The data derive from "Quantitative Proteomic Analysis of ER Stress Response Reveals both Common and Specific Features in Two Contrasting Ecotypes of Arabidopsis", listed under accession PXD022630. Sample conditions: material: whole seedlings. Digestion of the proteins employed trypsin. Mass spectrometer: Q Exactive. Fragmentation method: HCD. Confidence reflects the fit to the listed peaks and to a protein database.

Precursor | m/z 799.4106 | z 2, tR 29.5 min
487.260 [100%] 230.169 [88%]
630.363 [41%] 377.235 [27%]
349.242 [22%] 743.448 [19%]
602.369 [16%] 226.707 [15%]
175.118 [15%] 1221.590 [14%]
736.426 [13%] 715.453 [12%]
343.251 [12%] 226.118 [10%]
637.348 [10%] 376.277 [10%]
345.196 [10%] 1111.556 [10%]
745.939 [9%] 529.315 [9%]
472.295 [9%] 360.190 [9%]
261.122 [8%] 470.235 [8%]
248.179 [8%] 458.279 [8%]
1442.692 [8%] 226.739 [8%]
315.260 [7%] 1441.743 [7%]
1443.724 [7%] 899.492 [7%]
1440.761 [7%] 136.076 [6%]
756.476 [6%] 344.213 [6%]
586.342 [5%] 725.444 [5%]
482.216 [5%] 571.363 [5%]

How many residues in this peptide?
It has 11 residues.

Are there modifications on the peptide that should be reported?
Yes, it has a TMT 6/10/11-plex tag on the N-terminus.

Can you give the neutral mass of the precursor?
Neutral mass = 2 × (m/z − 1.00728) = 1596.807 Da.

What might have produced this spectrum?
[TMT6plex]-FPYVYPDPQSR (confident)

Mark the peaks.
y4 (487.260), intact tag (230.169), b1 (377.235), a1 (349.242), y1 (175.118), y10 (1221.590), b4 (736.426), b3 (637.348), b7 (1111.556), PYV internal (360.190), y4-NH3 (470.235), b5 (899.492), immonium Y (136.076)

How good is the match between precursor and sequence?
Calc. m/z 799.4142, error -4.6 ppm.

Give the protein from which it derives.
Histidinol-phosphate aminotransferase 1, chloroplastic (HISN6A, B9DHD3), residues 116 to 126 (other genes whose proteins hold it: 2).

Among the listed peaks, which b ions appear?
b1, b3, b4, b5 and b7.

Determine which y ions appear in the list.
y1, y4 and y10.